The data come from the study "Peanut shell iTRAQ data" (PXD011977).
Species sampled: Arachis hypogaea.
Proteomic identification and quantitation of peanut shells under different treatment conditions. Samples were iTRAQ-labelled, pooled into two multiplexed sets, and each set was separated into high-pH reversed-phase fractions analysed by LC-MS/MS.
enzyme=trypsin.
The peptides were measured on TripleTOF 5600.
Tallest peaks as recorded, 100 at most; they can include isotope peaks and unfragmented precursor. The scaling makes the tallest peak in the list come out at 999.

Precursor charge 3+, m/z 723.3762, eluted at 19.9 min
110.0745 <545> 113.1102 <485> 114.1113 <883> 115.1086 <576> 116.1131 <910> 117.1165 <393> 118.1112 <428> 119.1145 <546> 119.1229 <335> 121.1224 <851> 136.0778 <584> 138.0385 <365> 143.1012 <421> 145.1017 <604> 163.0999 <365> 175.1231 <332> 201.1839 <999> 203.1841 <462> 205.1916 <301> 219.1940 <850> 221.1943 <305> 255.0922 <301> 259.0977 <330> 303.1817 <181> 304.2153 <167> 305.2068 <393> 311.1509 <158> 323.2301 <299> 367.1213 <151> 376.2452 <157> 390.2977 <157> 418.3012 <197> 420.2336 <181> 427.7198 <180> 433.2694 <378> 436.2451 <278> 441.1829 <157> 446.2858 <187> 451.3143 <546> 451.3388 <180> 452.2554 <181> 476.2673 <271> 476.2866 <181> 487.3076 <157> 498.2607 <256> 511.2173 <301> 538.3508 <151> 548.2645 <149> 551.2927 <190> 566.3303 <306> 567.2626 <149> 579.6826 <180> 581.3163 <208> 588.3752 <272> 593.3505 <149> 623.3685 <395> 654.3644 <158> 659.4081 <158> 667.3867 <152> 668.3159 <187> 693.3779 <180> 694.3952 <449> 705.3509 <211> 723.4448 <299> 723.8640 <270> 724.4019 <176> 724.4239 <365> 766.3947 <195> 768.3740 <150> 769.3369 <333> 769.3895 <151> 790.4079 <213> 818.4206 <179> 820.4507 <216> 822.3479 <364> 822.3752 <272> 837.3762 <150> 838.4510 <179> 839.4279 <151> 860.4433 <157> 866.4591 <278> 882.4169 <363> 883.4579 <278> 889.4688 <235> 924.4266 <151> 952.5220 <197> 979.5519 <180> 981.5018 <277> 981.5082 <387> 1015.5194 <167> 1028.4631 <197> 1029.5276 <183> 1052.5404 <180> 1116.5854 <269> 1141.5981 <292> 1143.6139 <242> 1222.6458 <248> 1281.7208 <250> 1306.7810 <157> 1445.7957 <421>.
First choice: (itraq8)-MM(ox)EGIVATSYAAGDK(itraq8) [medium, 80%]; or (itraq8)-M(ox)MEGIVATSYAAGDK(itraq8) [very low, 10%]
Localization is not certain.
Peak assignments (best match):
116.11 reporter ion
114.11 reporter ion
121.12 reporter ion
136.08 immonium Y
115.11 reporter ion
119.11 reporter ion
451.31 y_1
113.11 reporter ion
694.40 y_4
118.11 reporter ion
623.37 y_3
117.12 reporter ion
981.51 b_6
882.42 b_5
119.12 reporter ion
769.34 b_4
436.25 b_1
1116.59 y_8
705.35 b_4-CH4SO
303.18 y_3-H2O²⁺
1052.54 b_7
1015.52 y_7